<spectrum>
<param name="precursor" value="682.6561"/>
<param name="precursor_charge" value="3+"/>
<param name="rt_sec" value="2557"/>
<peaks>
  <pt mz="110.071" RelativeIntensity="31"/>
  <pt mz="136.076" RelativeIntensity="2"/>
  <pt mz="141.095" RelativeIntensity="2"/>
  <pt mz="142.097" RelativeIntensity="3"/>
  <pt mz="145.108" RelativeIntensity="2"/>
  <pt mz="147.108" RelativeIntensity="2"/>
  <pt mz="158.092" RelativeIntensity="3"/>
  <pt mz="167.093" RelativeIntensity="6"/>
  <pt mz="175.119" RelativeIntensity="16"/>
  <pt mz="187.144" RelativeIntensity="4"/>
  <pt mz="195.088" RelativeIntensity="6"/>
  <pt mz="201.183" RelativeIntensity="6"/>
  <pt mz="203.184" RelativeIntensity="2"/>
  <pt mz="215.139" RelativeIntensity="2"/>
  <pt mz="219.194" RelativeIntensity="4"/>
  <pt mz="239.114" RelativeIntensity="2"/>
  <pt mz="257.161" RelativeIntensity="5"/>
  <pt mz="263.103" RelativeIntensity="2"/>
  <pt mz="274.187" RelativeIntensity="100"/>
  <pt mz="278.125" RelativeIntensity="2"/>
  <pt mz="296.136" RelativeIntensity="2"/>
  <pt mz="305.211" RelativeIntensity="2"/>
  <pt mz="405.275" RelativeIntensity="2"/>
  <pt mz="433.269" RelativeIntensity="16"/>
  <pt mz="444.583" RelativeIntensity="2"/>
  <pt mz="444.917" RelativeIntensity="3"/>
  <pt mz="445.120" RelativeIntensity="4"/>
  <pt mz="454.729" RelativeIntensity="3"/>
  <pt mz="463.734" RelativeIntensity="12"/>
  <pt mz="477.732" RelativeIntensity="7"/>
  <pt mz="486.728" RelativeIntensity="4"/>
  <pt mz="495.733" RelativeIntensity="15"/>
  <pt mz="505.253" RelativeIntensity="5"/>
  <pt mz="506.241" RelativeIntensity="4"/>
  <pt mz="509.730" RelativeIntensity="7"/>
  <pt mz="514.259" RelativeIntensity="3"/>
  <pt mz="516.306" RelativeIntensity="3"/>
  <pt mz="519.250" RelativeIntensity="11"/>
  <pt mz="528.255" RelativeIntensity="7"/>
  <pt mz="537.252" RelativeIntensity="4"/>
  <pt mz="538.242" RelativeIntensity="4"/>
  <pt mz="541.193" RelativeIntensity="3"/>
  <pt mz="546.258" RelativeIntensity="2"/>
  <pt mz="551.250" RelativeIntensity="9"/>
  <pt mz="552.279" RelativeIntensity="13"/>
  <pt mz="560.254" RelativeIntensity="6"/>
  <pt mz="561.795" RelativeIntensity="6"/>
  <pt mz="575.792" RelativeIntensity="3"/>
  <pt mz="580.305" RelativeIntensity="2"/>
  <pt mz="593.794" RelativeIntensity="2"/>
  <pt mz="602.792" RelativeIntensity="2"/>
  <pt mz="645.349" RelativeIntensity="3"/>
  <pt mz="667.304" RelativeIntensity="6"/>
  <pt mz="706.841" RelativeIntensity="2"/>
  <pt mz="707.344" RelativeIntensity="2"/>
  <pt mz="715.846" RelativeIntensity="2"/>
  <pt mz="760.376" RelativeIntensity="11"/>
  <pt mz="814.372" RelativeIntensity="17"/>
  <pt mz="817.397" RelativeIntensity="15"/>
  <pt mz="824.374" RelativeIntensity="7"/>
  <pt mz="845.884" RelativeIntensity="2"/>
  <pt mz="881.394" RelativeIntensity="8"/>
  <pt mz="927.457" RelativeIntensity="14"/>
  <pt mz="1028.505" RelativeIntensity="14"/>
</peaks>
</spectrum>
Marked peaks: 110.071 imm. H | 136.076 imm. Y | 158.092 y1-NH3+ | 167.093 internal GH-CO | 175.119 y1+ | 187.144 internal TL-CO | 195.088 internal GH | 215.139 internal TL | 239.114 internal HT | 257.161 y2-NH3+ | 263.103 internal FD | 274.187 y2+ | 278.125 internal GHT-H2O | 296.136 internal GHT | 305.211 intact tag | 405.275 a1+ | 433.269 b1+ | 506.241 y8-NH3++ | 509.730 b6++ | 516.306 b2-CH4SO+ | 541.193 internal FDYD | 551.250 b7-H2O++ | 552.279 y4+ | 560.254 b7++ | 580.305 b2+ | 602.792 y10-H2O++ | 645.349 b3-CH4SO+ | 667.304 y5+ | 760.376 b4-CH4SO+ | 814.372 y6+ | 817.397 b5-CH4SO+ | 824.374 b4+ | 881.394 b5+ | 927.457 y7+ | 1028.505 y8+
Suggested sequence: [iTRAQ8plex]-QM[Oxidation]EDGHTLFDYDVR, 99%
PTMs: an iTRAQ 8-plex tag on the N-terminus and oxidation on M2
Elemental formula: C81[13C]7H132N23[15N]O30S
Calculated mass: 2044.9467 Da
Backbone bonds with an ion: 11 of 13
From protein: E3 ubiquitin-protein ligase UHRF1 (Uhrf1, Q7TPK1)
Precursor neutral mass: 2044.946 Da
Stretches of unproven order: E3-D4, Y11-D12

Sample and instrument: Organism(s): Rattus rattus. The sample: material: INS-1E insulinoma cells; strain: INS-1E. Cleavage enzyme: trypsin. MS2 spectra: HCD, acquired on LTQ Orbitrap Velos.